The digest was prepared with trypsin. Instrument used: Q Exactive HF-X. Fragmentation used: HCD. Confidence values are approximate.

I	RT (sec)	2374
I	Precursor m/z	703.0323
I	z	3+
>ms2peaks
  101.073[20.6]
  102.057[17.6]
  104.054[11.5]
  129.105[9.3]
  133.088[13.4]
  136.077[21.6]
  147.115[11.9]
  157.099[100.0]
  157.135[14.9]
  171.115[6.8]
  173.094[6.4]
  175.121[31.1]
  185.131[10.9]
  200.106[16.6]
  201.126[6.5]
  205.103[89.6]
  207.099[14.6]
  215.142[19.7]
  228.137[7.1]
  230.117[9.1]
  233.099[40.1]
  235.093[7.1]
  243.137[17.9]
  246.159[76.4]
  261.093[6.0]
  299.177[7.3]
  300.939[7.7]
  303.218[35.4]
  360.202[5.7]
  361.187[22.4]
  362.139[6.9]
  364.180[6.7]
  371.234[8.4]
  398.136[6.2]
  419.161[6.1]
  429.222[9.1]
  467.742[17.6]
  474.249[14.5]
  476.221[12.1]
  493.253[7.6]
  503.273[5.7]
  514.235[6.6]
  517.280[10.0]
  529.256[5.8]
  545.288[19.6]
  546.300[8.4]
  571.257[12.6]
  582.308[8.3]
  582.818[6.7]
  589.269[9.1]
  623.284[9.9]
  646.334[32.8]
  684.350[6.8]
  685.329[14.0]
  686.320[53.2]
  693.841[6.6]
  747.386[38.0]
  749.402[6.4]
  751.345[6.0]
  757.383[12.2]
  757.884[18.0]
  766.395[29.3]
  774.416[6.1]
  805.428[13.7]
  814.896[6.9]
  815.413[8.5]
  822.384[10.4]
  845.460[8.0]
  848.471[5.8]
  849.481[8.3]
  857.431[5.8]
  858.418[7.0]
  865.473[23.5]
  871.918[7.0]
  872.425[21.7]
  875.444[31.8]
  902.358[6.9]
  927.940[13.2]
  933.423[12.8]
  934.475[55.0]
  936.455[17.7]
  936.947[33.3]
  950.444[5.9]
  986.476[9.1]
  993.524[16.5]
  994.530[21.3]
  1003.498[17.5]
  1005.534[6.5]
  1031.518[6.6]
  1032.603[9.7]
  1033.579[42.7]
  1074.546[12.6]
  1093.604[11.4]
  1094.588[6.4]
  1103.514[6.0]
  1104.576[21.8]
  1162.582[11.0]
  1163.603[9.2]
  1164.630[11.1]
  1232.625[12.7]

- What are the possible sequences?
  LRGVSYEEVAQQTTANANR, probability 0.99

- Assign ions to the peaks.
  101.073 is immonium Q; 102.057 is immonium E; 136.077 is immonium Y; 175.121 is y1; 299.177 is VAQ internal; 360.202 is y3; 429.222 is y8-H2O^2+; 467.742 is b8^2+; 474.249 is y4; 493.253 is y9-H2O^2+; 517.280 is b9^2+; 529.256 is y10-NH3^2+; 545.288 is y5; 646.334 is y6; 747.386 is y7; 805.428 is b7; 857.431 is y8-H2O; 858.418 is y8-NH3; 875.444 is y8; 934.475 is b8; 986.476 is y9-NH3; 1003.498 is y9; 1074.546 is y10; 1104.576 is b10; 1232.625 is b11